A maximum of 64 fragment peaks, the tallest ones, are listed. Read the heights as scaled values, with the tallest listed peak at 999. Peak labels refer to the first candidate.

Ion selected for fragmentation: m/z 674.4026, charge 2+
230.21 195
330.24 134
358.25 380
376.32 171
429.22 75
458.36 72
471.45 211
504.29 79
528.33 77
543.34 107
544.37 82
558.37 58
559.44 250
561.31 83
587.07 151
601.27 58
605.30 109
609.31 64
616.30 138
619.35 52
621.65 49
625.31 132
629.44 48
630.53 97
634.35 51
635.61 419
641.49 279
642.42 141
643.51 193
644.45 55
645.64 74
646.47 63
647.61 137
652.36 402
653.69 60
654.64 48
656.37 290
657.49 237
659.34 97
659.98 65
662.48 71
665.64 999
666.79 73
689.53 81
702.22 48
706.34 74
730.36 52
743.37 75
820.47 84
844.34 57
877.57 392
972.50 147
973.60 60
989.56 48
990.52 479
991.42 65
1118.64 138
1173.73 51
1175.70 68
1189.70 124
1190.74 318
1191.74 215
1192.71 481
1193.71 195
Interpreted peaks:
m/z 330.24: a1+
m/z 358.25: b1+
m/z 376.32: y1+
m/z 471.45: b2+
m/z 504.29: y2+
m/z 528.33: b3+
m/z 605.30: y3+
m/z 625.31: b4-NH3+
m/z 642.42: b4+
m/z 665.64: precursor-H2O++
m/z 689.53: y4-NH3+
m/z 706.34: y4+
m/z 743.37: b5+
m/z 820.47: y5+
m/z 877.57: y6+
m/z 972.50: b7+
m/z 990.52: y7+
m/z 991.42: y7+ isotope
Peptide: (+229.16)-QLGNTTQK(+229.16), almost certain, 99%
Modifications: a TMT 6/10/11-plex tag on the N-terminus and a TMT 6/10/11-plex tag on K8
Error: -1.3 ppm
Intensity explained: 39%
Cleavages seen: 7 of 7
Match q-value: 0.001
From protein: Origin recognition complex subunit 3 (Orc3, Q9JK30)
Protein positions: 492-499
Precursor neutral mass: 1346.791 Da
Residues whose order the peaks leave open: none

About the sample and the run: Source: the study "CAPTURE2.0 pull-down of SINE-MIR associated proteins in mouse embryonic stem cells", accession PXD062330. Origin (species): Mus musculus. CAPTURE2.0 biotin pull-down eluates digested on S-Trap micro columns, TMTsixplex labelled and pooled; nanoLC on ACQUITY BEH C18 column coupled to Orbitrap Eclipse Tribrid, LC-MS/MS. Conditions of this sample: strain: embryonic stem cells; material: cells; extract: CAPTURE2.0 biotin pull-down (biotinylated dCas9 with MIR-targeting sgRNAs). The sample was digested using trypsin. Mass spectrometer: Orbitrap Eclipse. Fragmentation method: CID. Fragment tolerance: 0.5 m/z.